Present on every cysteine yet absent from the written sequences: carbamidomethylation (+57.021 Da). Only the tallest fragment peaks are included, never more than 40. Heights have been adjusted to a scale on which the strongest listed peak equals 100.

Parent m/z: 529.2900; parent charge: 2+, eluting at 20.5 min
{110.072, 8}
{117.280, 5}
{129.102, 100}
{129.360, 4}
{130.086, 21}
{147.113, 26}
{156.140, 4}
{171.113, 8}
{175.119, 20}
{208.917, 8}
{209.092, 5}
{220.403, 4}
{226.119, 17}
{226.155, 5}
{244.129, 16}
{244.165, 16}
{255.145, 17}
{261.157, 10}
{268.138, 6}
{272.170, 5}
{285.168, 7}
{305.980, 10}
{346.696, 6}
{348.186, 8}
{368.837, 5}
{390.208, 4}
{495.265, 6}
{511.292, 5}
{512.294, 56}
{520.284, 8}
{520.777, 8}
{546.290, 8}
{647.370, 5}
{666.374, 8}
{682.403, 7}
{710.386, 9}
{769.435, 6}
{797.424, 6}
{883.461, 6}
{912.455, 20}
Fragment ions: y1-H2O = 129.102; b4 = 512.294; y1 = 147.113; y1-NH3 = 130.086; y2-NH3 = 244.129; y2 = 261.157; b6 = 710.386; y5 = 546.290; prec-H2O²⁺ = 520.284; prec-NH3²⁺ = 520.777; y3 = 348.186; a6 = 682.403; b2 = 285.168; b6-H2O²⁺ = 346.696; b7 = 797.424; a7 = 769.435; b4-NH3 = 495.265; b2-NH3 = 268.138; b7-H2O²⁺ = 390.208
Top candidate: QRLNPTSNK (confidence 99%)
Modifications: none; Elemental formula: C43H76N16O15; Theoretical neutral mass: 1056.5676 Da; Share of listed intensity explained: 63%; Bonds covered: 5 of 8; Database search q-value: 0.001; Protein match: Tight junction protein 2 (TJP2, Q9UDY2); Location: 826-834; Organism: Homo sapiens; Precursor neutral mass: 1056.565 Da; Stretches of unproven order: Q1-R2, L3-N4, P5-T6

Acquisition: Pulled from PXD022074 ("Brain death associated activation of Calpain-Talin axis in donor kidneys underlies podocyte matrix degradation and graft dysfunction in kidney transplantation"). The sample originates from Homo sapiens. Sample conditions: run type: fraction series; material: kidney cortex biopsy, pooled; fraction: gel slice 06. The protease here was trypsin. Spectra were acquired on Q Exactive HF.